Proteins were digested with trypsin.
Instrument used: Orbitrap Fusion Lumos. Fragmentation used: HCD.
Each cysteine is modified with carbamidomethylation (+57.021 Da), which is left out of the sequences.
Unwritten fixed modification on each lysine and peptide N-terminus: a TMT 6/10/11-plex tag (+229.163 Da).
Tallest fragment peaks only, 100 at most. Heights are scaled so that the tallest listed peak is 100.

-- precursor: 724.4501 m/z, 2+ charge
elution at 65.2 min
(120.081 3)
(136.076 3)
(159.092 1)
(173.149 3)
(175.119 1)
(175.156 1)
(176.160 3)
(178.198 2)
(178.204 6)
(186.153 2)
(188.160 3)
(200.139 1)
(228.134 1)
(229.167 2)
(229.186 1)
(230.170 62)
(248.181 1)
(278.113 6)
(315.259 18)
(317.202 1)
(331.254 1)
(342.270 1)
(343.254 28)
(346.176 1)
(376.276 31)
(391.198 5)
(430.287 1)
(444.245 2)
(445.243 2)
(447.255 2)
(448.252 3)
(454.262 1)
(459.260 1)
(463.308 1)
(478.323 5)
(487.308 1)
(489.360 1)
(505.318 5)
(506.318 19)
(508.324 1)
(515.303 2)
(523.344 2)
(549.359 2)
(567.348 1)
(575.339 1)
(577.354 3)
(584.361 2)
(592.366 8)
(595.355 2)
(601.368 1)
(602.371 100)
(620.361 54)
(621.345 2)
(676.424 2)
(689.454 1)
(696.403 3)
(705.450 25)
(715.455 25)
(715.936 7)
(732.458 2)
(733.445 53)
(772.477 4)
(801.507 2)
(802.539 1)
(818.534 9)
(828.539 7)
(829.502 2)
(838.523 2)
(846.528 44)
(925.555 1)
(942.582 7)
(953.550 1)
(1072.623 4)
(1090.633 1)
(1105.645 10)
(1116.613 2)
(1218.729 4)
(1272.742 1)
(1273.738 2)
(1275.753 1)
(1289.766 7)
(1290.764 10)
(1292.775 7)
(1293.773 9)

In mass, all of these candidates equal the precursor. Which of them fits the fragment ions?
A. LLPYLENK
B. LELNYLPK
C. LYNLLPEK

C, peptide LYNLLPEK.

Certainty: firm, 99%
Peak labels:
m/z 376.276: y1
m/z 505.318: y2
m/z 602.371: y3
m/z 715.455: y4
m/z 828.539: y5
m/z 942.582: y6
m/z 1105.645: y7
m/z 343.254: b1
m/z 506.318: b2
m/z 620.361: b3
m/z 733.445: b4
m/z 846.528: b5
m/z 1072.623: b7
m/z 487.308: y2-H2O
m/z 584.361: y3-H2O
m/z 829.502: b5-NH3
m/z 315.259: a1
m/z 478.323: a2
m/z 592.366: a3
m/z 705.450: a4
m/z 818.534: a5
m/z 715.936: prec-NH3++
m/z 200.139: internal-NL-CO
m/z 228.134: internal-NL
m/z 278.113: internal-YN
m/z 391.198: internal-YNL
m/z 136.076: imm. Y
m/z 230.170: intact tag